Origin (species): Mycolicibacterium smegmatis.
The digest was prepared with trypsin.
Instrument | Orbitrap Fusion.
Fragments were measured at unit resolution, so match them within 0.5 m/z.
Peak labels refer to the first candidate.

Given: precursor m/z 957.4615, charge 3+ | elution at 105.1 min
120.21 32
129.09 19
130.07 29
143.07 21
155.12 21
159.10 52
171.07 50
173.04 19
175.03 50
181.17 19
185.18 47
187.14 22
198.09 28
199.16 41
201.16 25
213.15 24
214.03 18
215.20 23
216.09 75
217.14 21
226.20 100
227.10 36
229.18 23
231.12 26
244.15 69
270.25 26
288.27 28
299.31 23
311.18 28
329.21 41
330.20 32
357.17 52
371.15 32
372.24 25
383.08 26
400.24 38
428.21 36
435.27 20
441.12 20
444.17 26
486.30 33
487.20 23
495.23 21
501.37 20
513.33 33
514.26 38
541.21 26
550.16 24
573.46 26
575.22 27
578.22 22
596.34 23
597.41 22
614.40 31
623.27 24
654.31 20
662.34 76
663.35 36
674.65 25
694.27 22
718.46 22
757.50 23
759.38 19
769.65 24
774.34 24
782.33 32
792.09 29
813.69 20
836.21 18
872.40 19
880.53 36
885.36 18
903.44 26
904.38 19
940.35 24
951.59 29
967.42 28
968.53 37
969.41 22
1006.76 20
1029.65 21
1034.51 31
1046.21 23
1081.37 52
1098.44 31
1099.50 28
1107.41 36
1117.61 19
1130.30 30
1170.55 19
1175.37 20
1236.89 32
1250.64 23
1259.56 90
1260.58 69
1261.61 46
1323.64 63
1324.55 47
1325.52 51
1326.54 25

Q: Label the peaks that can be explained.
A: 175.03 is y(1) +R | 288.27 is y(2) +I | 435.27 is y(3) +M[+15.9949] | 880.53 is y(7) | 967.42 is y(8) +S | 1098.44 is y(9) +M | 1323.64 is y(11) +PQ | 662.34 is y(11)(2+) | 216.09 is b(2) +SQ | 329.21 is b(3) +L | 400.24 is b(4) +A | 513.33 is b(5) +L | 614.40 is b(6) +T | 774.34 is b(14)(2+) | 270.25 is y(2)-18 | 198.09 is b(2)-18 | 311.18 is b(3)-18 | 596.34 is b(6)-18 | 1170.55 is b(11)-18 or y(20)-18(2+) | 951.59 is precursor-18(3+) | 120.21 is F immonium | 159.10 is W immonium | 1324.55 is y(11) isotope

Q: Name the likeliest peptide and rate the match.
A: SQLALTWGTETFIVPQMSNTDDM[+15.9949]IR (prob. 0.99)

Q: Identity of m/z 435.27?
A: The peak at m/z 435.27 comes from y(3), that is, the last 3 residues (MIR), charge 1+.

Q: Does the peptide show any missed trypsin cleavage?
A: No.